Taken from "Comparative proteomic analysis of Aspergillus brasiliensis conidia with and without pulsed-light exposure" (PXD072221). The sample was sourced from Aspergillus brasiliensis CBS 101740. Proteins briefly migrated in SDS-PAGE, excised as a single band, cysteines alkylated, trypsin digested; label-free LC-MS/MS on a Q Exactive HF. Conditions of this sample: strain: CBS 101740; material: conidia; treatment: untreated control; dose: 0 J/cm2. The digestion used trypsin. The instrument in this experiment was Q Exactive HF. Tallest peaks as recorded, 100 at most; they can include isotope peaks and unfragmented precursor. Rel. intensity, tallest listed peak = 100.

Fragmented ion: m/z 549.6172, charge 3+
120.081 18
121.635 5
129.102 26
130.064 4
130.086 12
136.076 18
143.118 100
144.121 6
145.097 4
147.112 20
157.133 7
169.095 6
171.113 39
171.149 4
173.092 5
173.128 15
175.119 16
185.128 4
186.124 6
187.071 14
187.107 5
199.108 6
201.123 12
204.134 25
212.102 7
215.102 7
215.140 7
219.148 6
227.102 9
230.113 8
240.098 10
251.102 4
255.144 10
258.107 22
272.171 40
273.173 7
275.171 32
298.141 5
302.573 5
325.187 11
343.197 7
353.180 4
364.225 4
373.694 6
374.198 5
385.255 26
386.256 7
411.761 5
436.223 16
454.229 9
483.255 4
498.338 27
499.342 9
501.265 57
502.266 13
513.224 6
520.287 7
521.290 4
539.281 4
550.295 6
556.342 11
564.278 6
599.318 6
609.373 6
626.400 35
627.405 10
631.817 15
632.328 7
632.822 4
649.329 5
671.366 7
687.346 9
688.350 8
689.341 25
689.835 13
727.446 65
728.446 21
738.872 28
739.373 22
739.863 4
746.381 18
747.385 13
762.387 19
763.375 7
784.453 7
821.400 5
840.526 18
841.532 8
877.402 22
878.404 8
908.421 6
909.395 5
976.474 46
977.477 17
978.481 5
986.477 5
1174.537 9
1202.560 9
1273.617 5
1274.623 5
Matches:
1. AVVDYLDRVDPEAGK (0.99)
PTMs: none
Elemental formula: C72H115N19O25
Calculated mass: 1645.8312 Da
Intensity explained: 35%
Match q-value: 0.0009
Source protein: Erythromycin esterase (ASPBRDRAFT_129440, A0A1L9UFT1)
Residues: 163-177
Taxon: Aspergillus brasiliensis
Explained peaks:
143.118	a2
501.265	y5
171.113	b2
275.171	y3
738.872	y13++
129.102	y1-H2O
204.134	y2
689.341	y12++
739.373	y13++ M+1
147.112	y1
136.076	Y immonium
631.817	y11++
502.266	y5 M+1
130.086	y1-NH3
144.121	a2 M+1
186.124	y2-H2O
298.141	int. PEA
187.107	y2-NH3
986.477	y9
483.255	y5-H2O
Looks chimeric with: EGALTQILPR, 2+, precursor 549.32. Ions: y1 175.119, b2 187.071, b3 258.107, y2 272.171, y3 385.255, y4 498.338, y5 626.400, y6 727.446, y7 840.526